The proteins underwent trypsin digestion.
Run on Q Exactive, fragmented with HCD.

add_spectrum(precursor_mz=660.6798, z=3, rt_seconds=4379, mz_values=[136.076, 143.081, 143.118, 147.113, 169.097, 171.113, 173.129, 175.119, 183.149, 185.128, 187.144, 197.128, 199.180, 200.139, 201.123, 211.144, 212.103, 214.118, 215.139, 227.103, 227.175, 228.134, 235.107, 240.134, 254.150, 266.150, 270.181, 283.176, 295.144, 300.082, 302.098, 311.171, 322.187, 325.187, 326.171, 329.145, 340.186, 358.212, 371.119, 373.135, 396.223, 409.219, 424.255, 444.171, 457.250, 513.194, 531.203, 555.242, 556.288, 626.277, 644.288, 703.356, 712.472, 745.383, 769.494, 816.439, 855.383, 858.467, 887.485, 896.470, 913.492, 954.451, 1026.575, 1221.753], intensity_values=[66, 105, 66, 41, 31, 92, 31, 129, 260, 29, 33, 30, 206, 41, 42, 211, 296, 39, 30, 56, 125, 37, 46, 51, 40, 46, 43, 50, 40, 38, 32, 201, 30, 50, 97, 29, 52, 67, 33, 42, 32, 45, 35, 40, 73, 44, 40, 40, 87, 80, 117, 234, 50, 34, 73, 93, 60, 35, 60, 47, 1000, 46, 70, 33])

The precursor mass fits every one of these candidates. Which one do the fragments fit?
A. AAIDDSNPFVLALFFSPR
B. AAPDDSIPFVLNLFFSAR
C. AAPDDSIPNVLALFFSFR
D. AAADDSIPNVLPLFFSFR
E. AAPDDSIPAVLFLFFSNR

D
Number of matched b and y ions: 2 for A, 3 for B, 9 for C, 17 for D and 3 for E.

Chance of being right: 99%
What each peak is:
mz,ion
175.12,y1
322.19,y2
409.22,y3
556.29,y4
703.36,y5
816.44,y6
913.49,y7
457.25,y7++
1026.58,y8
143.08,b2
214.12,b3
329.15,b4
444.17,b5
531.20,b6
644.29,b7
855.38,b9
954.45,b10
896.47,y7-NH3
513.19,b6-H2O
626.28,b7-H2O
173.13,int(SI-CO)
183.15,int(IP-CO)
201.12,int(SI)
211.14,int(IP)
212.10,int(PN)
235.11,int(FS)
295.14,int(FF)
302.10,int(ADD)
311.17,int(PNV)
325.19,int(IPN)
358.21,int(PLF)
373.14,int(AADD)
424.26,int(IPNV)